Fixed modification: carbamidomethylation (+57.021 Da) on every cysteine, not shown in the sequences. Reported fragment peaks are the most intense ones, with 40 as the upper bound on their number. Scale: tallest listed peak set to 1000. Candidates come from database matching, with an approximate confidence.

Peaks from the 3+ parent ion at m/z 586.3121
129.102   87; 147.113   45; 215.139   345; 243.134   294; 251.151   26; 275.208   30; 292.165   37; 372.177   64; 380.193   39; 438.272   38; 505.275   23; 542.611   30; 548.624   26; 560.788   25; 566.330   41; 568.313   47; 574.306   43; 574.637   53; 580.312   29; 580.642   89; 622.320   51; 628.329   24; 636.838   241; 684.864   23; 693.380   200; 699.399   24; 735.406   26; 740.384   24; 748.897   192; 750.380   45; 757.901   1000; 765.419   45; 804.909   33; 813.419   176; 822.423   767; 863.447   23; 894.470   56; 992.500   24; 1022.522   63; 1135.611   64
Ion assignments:
  147.113 y(1) +K
  275.208 y(2) +K
  438.272 y(3) +Y
  566.330 y(4) +Q
  765.419 y(6) +QA
  894.470 y(7) +E
  1022.522 y(8) +Q
  1135.611 y(9) +L
  568.313 y(9)++
  636.838 y(10)++ +H
  693.380 y(11)++ +I
  757.901 y(12)++ +E
  822.423 y(13)++ +E
  243.134 b(2) +LE
  372.177 b(3) +E
  622.320 b(5) +IH
  735.406 b(6) +L
  992.500 b(8) +QE
  560.788 b(9)++ +Q
  129.102 y(1)-H2O
  628.329 y(10)-NH3++
  684.864 y(11)-NH3++
  748.897 y(12)-H2O++
  813.419 y(13)-H2O++
  215.139 a(2)
  580.312 precursor-H2O+++
  580.642 precursor-NH3+++
  251.151 int(IH)
  292.165 int(YK)
  380.193 int(EIH)
Ranked matches:
1) LEEIHLQEQAQYKK, probability 99%
Chemical formula: C78H125N21O25; Monoisotopic mass: 1755.9155 Da; Backbone bonds with an ion: 13 of 13

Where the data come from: Sample conditions: run type: standard. The method of fragmentation was HCD. Origin: chemical peptide synthesis.